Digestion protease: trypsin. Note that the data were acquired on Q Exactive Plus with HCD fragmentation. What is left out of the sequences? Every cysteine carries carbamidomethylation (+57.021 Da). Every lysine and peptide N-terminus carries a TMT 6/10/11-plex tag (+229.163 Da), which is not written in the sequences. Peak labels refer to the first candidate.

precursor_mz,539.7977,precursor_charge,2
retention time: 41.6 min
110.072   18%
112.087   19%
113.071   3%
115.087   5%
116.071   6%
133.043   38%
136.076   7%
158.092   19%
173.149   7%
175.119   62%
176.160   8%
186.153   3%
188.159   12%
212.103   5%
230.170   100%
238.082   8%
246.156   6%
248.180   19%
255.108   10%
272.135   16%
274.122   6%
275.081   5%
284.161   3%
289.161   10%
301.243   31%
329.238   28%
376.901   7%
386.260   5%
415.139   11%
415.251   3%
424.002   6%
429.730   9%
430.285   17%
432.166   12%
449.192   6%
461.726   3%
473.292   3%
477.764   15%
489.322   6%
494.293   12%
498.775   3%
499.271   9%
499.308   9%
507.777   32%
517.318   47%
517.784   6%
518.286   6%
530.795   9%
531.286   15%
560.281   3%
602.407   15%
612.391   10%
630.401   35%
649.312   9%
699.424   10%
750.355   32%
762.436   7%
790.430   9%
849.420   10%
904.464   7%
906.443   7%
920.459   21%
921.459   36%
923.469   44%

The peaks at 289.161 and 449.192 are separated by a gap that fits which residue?
With a residue mass of 160.031, cysteine (C) with carbamidomethylation matches the gap of 160.031.

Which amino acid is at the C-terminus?
It is arginine (R).

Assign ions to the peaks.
[(112.087, "immonium R-NH3"), (133.043, "immonium C(cam)"), (158.092, "y1-NH3"), (175.119, "y1"), (230.170, "intact tag"), (272.135, "y2-NH3"), (274.122, "internal-LC"), (275.081, "internal-CN"), (289.161, "y2"), (301.243, "a1"), (329.238, "b1"), (430.285, "b2"), (432.166, "y3-NH3"), (449.192, "y3"), (489.322, "a3"), (499.308, "b3-H2O"), (517.318, "b3"), (530.795, "precursor-H2O 2+"), (531.286, "precursor-NH3 2+"), (602.407, "a4"), (612.391, "b4-H2O"), (630.401, "b4"), (649.312, "y5"), (750.355, "y6"), (762.436, "a5"), (790.430, "b5")]

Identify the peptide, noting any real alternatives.
VTSLCNR, probability 99%

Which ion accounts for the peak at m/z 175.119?
m/z 175.119 is due to y1, that is, the last residue (R), charge 1+.